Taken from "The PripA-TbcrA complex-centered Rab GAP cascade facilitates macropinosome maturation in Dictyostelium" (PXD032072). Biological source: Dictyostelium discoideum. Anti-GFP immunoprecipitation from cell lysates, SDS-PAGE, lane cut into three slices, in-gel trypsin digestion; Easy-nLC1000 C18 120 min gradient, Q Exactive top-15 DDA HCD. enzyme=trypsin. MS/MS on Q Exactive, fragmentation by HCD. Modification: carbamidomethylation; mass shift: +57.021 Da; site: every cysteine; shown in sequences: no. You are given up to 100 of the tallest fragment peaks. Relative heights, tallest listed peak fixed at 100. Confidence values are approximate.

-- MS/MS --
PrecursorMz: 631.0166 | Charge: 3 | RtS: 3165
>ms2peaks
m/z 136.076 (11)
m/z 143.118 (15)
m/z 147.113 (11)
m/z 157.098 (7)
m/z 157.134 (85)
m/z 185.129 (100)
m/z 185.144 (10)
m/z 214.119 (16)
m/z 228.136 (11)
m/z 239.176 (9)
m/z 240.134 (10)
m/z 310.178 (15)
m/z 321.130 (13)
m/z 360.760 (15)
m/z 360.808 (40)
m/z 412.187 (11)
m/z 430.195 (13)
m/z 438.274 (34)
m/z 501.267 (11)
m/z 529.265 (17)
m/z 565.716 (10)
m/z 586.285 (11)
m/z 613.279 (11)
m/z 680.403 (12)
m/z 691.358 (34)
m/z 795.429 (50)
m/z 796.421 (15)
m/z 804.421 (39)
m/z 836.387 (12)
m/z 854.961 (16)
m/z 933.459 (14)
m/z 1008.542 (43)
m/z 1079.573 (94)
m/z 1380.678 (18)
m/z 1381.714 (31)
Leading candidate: LAVGGLSDVANVDLEKYK
Est. probability: 99%
Chemical formula: C84H139N21O28 | Calculated monoisotopic mass: 1890.0098 Da | Precursor error: +9.6 ppm | Explained intensity: 61% | Bond coverage: 9 of 17 | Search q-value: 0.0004 | From protein: Protein pkiA (pkiA, Q23921) | Position in protein: 56-73 | Organism: Dictyostelium discoideum | Measured neutral mass: 1890.028 Da
Interpreted peaks: y1 at 147.113 | y2 at 310.178 | y3 at 438.274 | y5 at 680.403 | y6 at 795.429 | y8 at 1008.542 | y9 at 1079.573 | y15 2+ at 804.421 | b2 at 185.129 | a2 at 157.134 | int(VG) at 157.098 | int(NV) at 214.119 | int(AVG) at 228.136 | immonium Y at 136.076